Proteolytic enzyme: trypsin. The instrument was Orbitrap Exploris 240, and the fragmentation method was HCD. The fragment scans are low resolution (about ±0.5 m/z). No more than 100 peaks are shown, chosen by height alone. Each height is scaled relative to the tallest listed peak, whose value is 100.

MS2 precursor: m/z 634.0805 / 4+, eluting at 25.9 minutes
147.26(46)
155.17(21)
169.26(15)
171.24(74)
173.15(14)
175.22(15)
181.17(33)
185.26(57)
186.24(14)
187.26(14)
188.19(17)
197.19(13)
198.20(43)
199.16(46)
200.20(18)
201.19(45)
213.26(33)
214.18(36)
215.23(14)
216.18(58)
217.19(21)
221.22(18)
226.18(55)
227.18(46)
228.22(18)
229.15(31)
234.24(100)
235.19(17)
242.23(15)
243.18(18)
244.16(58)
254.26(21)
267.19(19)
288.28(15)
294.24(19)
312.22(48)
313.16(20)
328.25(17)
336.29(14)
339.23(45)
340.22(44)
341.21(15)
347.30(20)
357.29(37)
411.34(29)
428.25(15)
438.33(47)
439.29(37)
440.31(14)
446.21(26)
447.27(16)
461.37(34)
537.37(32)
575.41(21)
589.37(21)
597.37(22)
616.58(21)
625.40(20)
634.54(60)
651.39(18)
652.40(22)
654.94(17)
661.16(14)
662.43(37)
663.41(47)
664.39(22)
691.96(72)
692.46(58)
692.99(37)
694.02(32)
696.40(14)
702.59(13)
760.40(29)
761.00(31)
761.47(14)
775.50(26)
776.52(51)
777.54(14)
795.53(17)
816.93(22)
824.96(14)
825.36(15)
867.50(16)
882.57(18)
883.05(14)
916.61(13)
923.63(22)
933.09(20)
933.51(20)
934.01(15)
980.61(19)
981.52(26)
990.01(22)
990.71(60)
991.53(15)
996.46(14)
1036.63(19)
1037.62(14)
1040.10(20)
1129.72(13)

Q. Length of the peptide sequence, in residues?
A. The peptide has 22 residues.

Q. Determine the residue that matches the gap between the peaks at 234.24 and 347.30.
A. Difference 113.06, in line with leucine or isoleucine (L/I) (residue mass 113.08).

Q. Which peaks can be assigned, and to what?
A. 147.26: y1 +K, 234.24: y2 +S, 347.30: y3 +L, 461.37: y4 +N, 589.37: y5 +Q, 702.59: y6 +L, 1129.72: y10, 825.36: y14^2+, 882.57: y15^2+ +D, 933.09: y16^2+ +T, 990.01: y17^2+ +N, 244.16: b2 +QD, 357.29: b3 +I, 916.61: b16^2+, 226.18: b2-H2O, 438.33: b4-H2O, 651.39: b6-H2O, 652.40: b6-NH3, 867.50: b8-H2O, 996.46: b9-H2O, 216.18: a2, 691.96: y12^2+ or b18^3+

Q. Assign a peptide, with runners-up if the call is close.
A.
1) QDIVVNTDEHPRPQTTLQNLSK - 0.99